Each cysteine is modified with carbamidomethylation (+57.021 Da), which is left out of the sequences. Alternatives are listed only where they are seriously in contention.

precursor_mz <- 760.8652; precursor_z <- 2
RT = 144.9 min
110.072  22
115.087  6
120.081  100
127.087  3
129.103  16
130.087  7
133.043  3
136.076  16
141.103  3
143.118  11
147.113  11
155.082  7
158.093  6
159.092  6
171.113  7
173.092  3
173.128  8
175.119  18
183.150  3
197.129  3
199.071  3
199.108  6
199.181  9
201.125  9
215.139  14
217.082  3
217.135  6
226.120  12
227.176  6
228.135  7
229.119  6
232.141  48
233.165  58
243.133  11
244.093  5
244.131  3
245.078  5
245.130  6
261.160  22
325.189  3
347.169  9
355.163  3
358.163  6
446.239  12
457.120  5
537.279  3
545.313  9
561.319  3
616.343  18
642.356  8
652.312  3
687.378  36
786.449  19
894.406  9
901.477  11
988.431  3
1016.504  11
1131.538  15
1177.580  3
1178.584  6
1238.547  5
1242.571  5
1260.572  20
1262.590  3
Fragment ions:
y1 175.119
y2 232.141
y3 347.169
y4 446.239
y6 616.343
y7 687.378
y8 786.449
y9 901.477
y10 1016.504
y11 1131.538
y12 1260.572
b2 261.160
y1-NH3 158.093
y12-H2O 1242.571
a2 233.165
VA-CO internal 143.118
VA internal 171.113
LE-CO internal 215.139
ED-CO internal 217.082
LE internal 243.133
ED internal 245.078
LED internal 358.163
imm F 120.081
Possible sequences:
1. FLEDDDVAAVVDGR (firm, 99%)
Precursor error: +0.3 ppm
Bond coverage: 11 of 13
Source protein: Glutamine--fructose-6-phosphate aminotransferase [isomerizing] 1 (GFPT1, Q06210)
Position in protein: 293-306
Species: Homo sapiens

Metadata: The analysed material came from Homo sapiens. Recorded for this sample: material: colon mucosa biopsy (sigmoid); clinical group: healthy control; method: nanoLC C18, Q Exactive Plus, positive DDA, label-free. The fragments were produced by HCD.